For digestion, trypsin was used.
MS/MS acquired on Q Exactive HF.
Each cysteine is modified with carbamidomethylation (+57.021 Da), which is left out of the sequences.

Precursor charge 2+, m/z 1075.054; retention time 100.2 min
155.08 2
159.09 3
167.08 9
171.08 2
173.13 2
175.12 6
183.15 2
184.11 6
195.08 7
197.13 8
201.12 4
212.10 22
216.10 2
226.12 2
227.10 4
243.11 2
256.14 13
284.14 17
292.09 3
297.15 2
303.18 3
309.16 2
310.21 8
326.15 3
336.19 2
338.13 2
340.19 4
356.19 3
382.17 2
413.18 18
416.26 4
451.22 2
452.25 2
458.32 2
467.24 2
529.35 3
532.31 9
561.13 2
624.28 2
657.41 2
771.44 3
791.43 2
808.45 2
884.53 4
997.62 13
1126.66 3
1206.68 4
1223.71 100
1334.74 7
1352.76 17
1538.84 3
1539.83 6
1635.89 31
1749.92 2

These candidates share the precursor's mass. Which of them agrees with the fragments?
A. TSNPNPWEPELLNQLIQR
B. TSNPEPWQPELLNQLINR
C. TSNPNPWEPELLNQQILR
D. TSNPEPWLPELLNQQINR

The peptide is TSNPNPWEPELLNQLIQR (A).

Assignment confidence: 99%
Annotation: {"y10": 1223.71, "y13": 1635.89, "int NP": 212.10, "int PWE": 413.18, "y11": 1352.76, "int PW": 284.14, "int PW-CO": 256.14, "y8": 997.62, "y11-H2O": 1334.74, "y1": 175.12, "int NP-CO": 184.11, "int PEL": 340.19, "int EP": 227.10, "y3": 416.26, "y7": 884.53, "y10-NH3": 1206.68, "y6": 771.44, "y12": 1538.84, "y2": 303.18, "imm W": 159.09, "y4": 529.35, "int NPN": 326.15, "int LNQ": 356.19, "y9": 1126.66, "y5": 657.41, "y14": 1749.92, "int NQ": 243.11, "b4-H2O": 382.17, "b2-H2O": 171.08, "int PNPWE": 624.28, "int PNP": 309.16}